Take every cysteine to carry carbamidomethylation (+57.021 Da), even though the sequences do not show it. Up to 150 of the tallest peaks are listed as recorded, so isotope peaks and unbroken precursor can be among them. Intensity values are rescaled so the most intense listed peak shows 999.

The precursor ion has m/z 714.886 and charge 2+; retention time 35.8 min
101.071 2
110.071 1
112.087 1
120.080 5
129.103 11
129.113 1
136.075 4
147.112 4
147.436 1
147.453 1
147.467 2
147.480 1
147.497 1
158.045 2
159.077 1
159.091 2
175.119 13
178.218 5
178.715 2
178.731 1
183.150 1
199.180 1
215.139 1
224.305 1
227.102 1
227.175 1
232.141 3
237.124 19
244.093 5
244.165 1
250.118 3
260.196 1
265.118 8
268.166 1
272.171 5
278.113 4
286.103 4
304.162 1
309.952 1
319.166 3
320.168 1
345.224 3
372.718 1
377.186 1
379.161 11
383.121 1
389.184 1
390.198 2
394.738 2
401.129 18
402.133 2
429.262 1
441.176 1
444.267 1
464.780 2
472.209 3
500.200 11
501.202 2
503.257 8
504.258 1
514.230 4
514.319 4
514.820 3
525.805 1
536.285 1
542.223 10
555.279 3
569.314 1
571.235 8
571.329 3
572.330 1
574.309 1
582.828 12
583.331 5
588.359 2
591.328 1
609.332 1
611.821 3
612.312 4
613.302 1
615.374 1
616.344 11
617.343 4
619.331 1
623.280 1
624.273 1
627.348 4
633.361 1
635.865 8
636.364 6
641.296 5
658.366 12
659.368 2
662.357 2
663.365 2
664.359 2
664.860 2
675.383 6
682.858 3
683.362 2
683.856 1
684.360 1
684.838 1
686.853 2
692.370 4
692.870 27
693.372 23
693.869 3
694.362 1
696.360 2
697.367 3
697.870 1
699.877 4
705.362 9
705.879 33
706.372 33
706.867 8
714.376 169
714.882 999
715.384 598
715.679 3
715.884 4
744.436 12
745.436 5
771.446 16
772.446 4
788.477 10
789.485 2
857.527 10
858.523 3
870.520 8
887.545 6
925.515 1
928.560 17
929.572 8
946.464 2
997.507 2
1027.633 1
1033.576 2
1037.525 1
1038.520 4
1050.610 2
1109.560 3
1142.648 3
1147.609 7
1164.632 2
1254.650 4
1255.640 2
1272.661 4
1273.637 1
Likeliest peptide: TYNYVISSRLGR, probability 99%
Modifications: none
Calculated monoisotopic mass: 1427.7521 Da
Bonds covered: 10 of 11
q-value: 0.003
Cleavage: one end was not made by the enzyme
Peak labels: {"714.88": "p++", "715.38": "p++ isotope", "705.88": "p-H2O++", "706.37": "p-H2O++ isotope", "237.12": "a(2)", "771.45": "y(7)-NH3", "175.12": "y(1)", "658.37": "y(6)-NH3", "582.83": "y(10)++", "379.16": "b(3)", "542.22": "b(4)", "788.48": "y(7)", "265.12": "b(2)", "706.87": "p-H2O++ 2nd isotope", "870.52": "y(8)-NH3", "1147.61": "y(10)-NH3", "675.38": "y(6)", "887.55": "y(8)", "583.33": "y(10)++ isotope", "641.30": "b(5)", "136.08": "imm Y", "715.88": "p++ 2nd isotope", "278.11": "int YN", "1254.65": "b(11)", "514.23": "a(4)", "772.45": "y(7)-NH3 isotope", "250.12": "int YN-CO", "345.22": "y(3)", "232.14": "y(2)", "571.33": "y(5)-NH3", "1033.58": "y(9)-NH3", "664.36": "y(11)++", "1164.63": "y(10)", "588.36": "y(5)", "1255.64": "b(11) isotope", "659.37": "y(6)-NH3 isotope", "789.49": "y(7) isotope", "394.74": "y(7)++", "664.86": "y(11)++ isotope", "1050.61": "y(9)", "525.81": "y(9)++", "444.27": "y(8)++", "377.19": "int NYV", "624.27": "b(5)-NH3", "613.30": "a(5)", "129.11": "imm R", "572.33": "y(5)-NH3 isotope", "112.09": "imm R-NH3", "574.31": "y(10)-NH3++", "623.28": "b(5)-H2O", "441.18": "int YNY"}

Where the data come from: Sample conditions: run type: standard; material: synthetic tryptic peptide pool. How were the spectra acquired? On Orbitrap Fusion ETD, using HCD. Sample: chemically synthesised peptides.